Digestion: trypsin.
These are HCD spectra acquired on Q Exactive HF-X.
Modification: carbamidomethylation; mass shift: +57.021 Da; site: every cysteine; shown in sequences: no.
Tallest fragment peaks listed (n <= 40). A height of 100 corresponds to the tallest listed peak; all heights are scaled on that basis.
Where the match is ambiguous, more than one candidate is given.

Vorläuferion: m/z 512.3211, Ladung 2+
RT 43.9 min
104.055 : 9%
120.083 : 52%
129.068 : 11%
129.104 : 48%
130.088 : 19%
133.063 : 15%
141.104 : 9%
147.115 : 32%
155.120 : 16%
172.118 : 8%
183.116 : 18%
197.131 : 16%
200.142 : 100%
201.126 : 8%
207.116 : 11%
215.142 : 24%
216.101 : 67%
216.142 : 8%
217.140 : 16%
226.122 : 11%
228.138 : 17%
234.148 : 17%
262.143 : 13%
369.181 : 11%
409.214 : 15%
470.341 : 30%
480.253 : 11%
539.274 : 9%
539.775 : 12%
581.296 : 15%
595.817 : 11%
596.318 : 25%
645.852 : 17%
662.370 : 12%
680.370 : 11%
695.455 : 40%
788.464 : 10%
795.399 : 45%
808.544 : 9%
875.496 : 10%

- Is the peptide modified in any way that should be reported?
  No, none to report.

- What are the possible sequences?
  TNLPQPLLK
Confidence in the match: 99%
Lower-ranked matches: none found

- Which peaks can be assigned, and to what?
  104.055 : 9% n/a
120.083 : 52% n/a
129.068 : 11% n/a
129.104 : 48% y1-H2O
130.088 : 19% y1-NH3
133.063 : 15% n/a
141.104 : 9% n/a
147.115 : 32% y1
155.120 : 16% n/a
172.118 : 8% n/a
183.116 : 18% n/a
197.131 : 16% n/a
200.142 : 100% n/a
201.126 : 8% n/a
207.116 : 11% n/a
215.142 : 24% n/a
216.101 : 67% b2
216.142 : 8% n/a
217.140 : 16% n/a
226.122 : 11% n/a
228.138 : 17% n/a
234.148 : 17% n/a
262.143 : 13% n/a
369.181 : 11% n/a
409.214 : 15% b4-NH3
470.341 : 30% y4
480.253 : 11% n/a
539.274 : 9% n/a
539.775 : 12% n/a
581.296 : 15% n/a
595.817 : 11% n/a
596.318 : 25% n/a
645.852 : 17% n/a
662.370 : 12% n/a
680.370 : 11% n/a
695.455 : 40% y6
788.464 : 10% n/a
795.399 : 45% n/a
808.544 : 9% y7
875.496 : 10% n/a

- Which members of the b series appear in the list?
  b2.

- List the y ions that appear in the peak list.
  y1, y4, y6 and y7.